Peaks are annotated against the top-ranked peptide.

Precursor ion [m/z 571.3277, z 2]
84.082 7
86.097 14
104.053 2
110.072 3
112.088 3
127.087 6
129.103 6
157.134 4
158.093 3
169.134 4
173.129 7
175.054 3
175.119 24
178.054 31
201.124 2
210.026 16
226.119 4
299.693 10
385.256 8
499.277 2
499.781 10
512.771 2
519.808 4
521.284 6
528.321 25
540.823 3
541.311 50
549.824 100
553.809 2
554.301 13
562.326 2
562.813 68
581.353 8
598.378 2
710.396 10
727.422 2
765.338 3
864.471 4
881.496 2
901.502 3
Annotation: none
Top candidate: unidentified
Observed mass: 1140.641 Da

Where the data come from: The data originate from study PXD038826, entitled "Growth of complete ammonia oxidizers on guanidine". The origin of the sample is Candidatus Nitrospira inopinata. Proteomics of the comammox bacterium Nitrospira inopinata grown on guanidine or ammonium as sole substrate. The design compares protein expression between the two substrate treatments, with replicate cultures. Digested with trypsin. Instrument and fragmentation method: Q Exactive HF, HCD.